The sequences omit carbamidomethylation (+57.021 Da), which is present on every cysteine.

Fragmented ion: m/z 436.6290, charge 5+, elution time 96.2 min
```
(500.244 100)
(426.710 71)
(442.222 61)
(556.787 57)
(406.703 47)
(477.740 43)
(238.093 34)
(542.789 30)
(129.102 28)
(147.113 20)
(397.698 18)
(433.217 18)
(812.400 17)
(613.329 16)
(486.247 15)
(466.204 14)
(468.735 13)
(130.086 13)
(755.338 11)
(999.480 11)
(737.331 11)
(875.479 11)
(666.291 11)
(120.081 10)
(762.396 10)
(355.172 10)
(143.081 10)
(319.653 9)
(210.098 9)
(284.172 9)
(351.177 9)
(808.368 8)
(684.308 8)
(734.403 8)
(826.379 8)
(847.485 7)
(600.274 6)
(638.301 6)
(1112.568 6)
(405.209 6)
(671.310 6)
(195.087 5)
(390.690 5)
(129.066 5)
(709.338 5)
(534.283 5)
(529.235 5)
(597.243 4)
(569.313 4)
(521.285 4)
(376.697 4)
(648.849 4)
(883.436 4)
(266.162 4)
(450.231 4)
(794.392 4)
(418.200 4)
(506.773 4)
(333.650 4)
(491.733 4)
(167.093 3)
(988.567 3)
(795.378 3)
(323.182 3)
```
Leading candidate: [+43.0058]-GHLDMVRFLLAAGADREHK 90%
Mods: carbamylation on the N-terminus
Formula: C94H151N31O27S
Calculated mass: 2178.1116 Da
Mass error: -1.4 ppm
Matched intensity: 73%
Bond coverage: 13 of 18
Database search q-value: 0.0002
From protein: Ankyrin repeat domain-containing protein 17 isoform X1 (LOC113496677, A0A7E5VUF2)
Location: 374-392
Order taken from the database: G1-H2, V6-R7, G13-D15, R16-E17
Peak identities: 120.08 is Imm-F, 129.07 is int. AG, 129.10 is y1-H2O, 130.09 is y1-NH3, 143.08 is int. AA, 147.11 is y1, 210.10 is a2, 238.09 is b2, 266.16 is y2-H2O, 284.17 is y2, 323.18 is a3, 351.18 is b3, 397.70 is y7-H2O^2+, 406.70 is y7^2+, 418.20 is b7-NH3^2+, 426.71 is b7^2+, 442.22 is y8^2+, 466.20 is b4, 468.74 is y9-H2O^2+, 477.74 is y9^2+, 491.73 is b8-NH3^2+, 500.24 is b8^2+, 534.28 is y10^2+, 556.79 is b9^2+, 569.31 is y4, 597.24 is b5, 613.33 is b10^2+, 648.85 is b11^2+, 794.39 is y7-H2O, 795.38 is y7-NH3, 812.40 is y7, 883.44 is y8, 999.48 is b8, 1112.57 is b9

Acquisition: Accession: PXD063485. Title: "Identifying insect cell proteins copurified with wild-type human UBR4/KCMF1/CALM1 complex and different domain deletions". The sample material stems from Trichoplusia ni. The protease used was trypsin. Which instrument and fragmentation? Orbitrap Exploris 480 and HCD.